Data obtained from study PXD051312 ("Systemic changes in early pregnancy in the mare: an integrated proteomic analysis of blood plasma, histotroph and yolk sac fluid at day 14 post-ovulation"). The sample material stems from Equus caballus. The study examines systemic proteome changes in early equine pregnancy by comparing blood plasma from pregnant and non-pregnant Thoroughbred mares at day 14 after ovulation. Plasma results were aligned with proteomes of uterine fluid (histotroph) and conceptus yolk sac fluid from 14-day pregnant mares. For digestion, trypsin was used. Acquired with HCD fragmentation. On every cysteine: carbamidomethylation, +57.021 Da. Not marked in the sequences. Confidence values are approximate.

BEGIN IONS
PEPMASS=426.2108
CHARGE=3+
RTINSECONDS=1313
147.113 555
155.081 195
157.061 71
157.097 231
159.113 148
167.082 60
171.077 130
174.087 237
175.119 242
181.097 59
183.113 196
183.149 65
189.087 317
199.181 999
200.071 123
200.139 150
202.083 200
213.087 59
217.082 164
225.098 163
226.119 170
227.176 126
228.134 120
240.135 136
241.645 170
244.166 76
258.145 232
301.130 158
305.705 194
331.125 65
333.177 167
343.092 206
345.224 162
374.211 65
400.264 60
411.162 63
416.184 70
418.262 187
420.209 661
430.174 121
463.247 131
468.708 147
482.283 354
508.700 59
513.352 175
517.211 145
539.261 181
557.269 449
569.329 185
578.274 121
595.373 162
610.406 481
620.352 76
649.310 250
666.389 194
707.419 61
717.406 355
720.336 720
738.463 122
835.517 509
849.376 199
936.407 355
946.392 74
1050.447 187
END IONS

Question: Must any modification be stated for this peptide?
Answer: Modifications to report: none.

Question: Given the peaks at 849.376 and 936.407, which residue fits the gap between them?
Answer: They sit 87.031 apart, and that matches serine (S) (residue mass 87.032).

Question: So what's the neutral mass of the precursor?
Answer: 1275.611 Da [(m/z − 1.00728) × 3].

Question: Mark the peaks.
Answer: {"y1": 147.113, "y3": 333.177, "y4": 420.209, "y5": 557.269, "y6": 720.336, "y7": 849.376, "y8": 936.407, "y8²⁺": 468.708, "y9": 1050.447, "b2": 227.176, "y2-H2O": 258.145, "y5-H2O": 539.261, "y7-H2O²⁺": 416.184, "y9-NH3²⁺": 517.211, "a2": 199.181, "int NSE": 331.125, "int HSGE": 411.162, "int EYH": 430.174}

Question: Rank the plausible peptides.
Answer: IINSEYHSGEK (confidence 99%)

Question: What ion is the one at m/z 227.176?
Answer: mz=227.176; ion=b2; description=the first 2 residues (II), charge 1+

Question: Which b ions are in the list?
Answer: b2.

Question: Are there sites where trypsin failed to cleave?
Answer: Zero missed sites.

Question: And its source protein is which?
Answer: Sushi domain containing 2 (SUSD2, F6QE14), residues 282 to 292.